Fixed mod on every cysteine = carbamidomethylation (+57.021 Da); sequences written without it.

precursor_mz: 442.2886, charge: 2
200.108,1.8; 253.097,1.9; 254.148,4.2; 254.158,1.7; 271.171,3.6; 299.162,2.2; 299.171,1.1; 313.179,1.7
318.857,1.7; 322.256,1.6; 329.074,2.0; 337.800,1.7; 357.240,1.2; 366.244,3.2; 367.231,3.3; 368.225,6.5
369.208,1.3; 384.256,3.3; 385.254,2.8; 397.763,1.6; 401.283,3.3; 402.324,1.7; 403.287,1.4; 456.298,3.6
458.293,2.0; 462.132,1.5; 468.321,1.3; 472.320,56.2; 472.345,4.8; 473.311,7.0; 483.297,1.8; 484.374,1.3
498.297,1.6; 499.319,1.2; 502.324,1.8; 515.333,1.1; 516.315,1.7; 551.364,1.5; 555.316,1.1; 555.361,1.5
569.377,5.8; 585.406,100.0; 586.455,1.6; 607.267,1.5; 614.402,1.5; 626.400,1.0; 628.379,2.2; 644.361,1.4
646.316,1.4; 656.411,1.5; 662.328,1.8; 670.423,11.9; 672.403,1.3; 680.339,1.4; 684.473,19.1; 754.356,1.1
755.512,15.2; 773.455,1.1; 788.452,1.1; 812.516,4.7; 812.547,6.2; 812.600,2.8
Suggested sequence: AGAVLALLR (prob. 0.99)
Modifications: none
Bond coverage: 6 of 8
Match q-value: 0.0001
From protein: ThiJ/PfpI family (CCNA_02264, A0A0H3C9E3)
Position in protein: 17-25
Protein's organism: Caulobacter vibrioides
Measured neutral mass: 882.563 Da
Specificity: one end was not made by the enzyme
Residues the ladder does not order: L7-R9
Assigned peaks: 299.17: b(4) | 384.26: y(3)-NH3 | 401.28: y(3) | 472.32: y(4) | 483.30: b(6) | 585.41: y(5) | 684.47: y(6) | 755.51: y(7) | 812.55: y(8)

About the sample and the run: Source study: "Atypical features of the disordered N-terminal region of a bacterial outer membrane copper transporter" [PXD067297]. Material from Caulobacter vibrioides NA1000 was analysed. Recorded for this sample: strain: NA1000; medium: PYE. The proteins had been digested by trypsin. Acquisition was done on timsTOF Pro.